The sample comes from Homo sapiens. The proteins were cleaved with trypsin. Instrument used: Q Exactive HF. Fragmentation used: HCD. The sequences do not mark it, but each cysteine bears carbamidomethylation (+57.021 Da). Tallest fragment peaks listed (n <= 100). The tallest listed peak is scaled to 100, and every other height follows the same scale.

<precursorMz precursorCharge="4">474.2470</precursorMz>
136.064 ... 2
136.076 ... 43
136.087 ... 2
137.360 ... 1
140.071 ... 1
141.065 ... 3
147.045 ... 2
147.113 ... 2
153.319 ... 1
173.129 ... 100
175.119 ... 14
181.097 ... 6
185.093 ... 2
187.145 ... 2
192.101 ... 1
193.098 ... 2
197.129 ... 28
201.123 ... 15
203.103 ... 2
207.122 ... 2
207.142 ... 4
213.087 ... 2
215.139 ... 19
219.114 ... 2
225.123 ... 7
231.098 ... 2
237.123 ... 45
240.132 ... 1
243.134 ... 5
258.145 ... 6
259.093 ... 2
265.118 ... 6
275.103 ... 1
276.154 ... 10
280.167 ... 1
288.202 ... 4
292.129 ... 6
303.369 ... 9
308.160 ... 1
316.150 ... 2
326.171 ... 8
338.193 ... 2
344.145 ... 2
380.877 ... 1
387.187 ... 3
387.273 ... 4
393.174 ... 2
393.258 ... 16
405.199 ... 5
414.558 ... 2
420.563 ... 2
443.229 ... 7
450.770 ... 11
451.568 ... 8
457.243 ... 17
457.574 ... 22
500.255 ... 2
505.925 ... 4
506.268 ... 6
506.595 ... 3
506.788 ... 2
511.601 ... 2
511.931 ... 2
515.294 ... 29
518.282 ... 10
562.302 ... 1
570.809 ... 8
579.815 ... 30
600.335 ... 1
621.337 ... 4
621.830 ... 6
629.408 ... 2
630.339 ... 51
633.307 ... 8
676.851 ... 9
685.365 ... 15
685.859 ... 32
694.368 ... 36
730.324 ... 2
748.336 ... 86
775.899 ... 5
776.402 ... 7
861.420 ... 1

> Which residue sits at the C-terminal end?
Arginine (R)

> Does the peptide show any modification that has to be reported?
None to report.

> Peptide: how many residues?
It contains 15 residues.

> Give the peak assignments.
136.076 immonium Y
175.119 y1
203.103 TE-CO internal
213.087 TE-H2O internal
215.139 a2
225.123 b2-H2O
231.098 TE internal
237.123 TY-CO internal
243.134 b2
259.093 EE internal
265.118 TY internal
288.202 y2
292.129 YQ internal
326.171 b3-H2O
387.273 y3
393.174 TYQ internal
393.258 y6^2+
420.563 y10^3+
450.770 y7^2+
515.294 y8^2+
570.809 y9-H2O^2+
579.815 y9^2+
621.337 y10-H2O^2+
621.830 y10-NH3^2+
629.408 y5
630.339 y10^2+
685.365 y11-H2O^2+
685.859 y11-NH3^2+
694.368 y11^2+
775.899 y12^2+
776.402 y12^2+ 13C

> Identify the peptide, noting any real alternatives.
ELTYQTEEDRKNVLR, 0.99

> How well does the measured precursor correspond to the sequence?
Referenced to the computed m/z of 474.2471, the error is -0.2 ppm.

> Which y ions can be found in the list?
y1, y2, y3, y5, y6, y7, y8, y9, y10, y11 and y12.

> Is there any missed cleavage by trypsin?
Total missed: 2 (after R10 and K11).